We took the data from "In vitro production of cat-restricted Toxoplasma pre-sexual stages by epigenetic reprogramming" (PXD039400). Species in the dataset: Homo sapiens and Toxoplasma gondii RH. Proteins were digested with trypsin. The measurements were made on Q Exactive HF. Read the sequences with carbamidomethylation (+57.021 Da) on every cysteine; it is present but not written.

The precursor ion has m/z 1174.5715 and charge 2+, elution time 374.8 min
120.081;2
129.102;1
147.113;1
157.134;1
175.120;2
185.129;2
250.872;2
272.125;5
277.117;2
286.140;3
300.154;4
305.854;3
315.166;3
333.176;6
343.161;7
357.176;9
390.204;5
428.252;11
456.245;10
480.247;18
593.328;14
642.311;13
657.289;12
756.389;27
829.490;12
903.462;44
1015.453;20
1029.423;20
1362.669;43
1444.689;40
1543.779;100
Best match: LADGVADVVM(ox)SELEFYLFGEK (confidence 99%)
PTMs: oxidation on M10; Calculated monoisotopic mass: 2347.1294 Da; Precursor mass error: -0.4 ppm; Intensity explained: 51%; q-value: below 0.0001; Organism: Toxoplasma gondii; Residues whose order the peaks leave open: L1-A2, A6-D7, V8-E14, G19-E20
Annotated peaks:
mz,ion
147.113,y1
333.176,y3
480.247,y4
593.328,y5
756.389,y6
903.462,y7
185.129,b2
300.154,b3
357.176,b4
456.245,b5
642.311,b7
129.102,y1-H2O
315.166,y3-H2O
1444.689,y12-CH4SO
157.134,a2
428.252,a5
272.125,int. DGV
286.140,int. VAD
343.161,int. ADGV
390.204,int. LEF
120.081,F immonium